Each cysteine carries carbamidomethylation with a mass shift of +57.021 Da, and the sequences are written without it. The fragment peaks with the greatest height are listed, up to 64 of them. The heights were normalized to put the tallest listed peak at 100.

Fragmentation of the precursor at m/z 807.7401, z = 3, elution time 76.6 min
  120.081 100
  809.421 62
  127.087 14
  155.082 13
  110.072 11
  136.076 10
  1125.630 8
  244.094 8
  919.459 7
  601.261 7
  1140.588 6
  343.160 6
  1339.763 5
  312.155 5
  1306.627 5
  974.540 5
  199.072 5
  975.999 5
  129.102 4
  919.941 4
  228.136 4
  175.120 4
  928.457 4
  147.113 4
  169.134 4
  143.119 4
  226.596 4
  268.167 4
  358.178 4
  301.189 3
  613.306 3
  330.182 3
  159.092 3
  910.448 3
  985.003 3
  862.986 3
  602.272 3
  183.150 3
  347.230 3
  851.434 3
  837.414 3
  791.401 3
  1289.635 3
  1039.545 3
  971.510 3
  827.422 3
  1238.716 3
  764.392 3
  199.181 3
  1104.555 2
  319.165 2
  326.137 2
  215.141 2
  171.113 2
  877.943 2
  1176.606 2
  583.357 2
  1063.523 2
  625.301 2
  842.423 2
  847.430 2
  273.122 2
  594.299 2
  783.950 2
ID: GLGDHRWPLVTHFVGCKPCGK (prob. 25%); alternatively GLGDSSSSLKPSSSHTQVAFESIV isolated at M+1 (prob. 10%)
Different peptides fit this precursor.
Observed mass: 2420.198 Da
Peak labels for the first candidate: 110.072 imm H, 120.081 imm F, 129.102 y1-18, 143.119 a2, 147.113 y1, 159.092 imm W, 171.113 b2, 228.136 b3, 343.160 b4, 791.401 y14-18^2, 919.459 b8, 971.510 y16^2

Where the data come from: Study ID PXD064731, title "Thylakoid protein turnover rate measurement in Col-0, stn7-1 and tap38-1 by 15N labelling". The specimen is from Arabidopsis thaliana. Digestion of the proteins employed trypsin. Mass spectrometer Orbitrap Exploris 240, fragmentation HCD.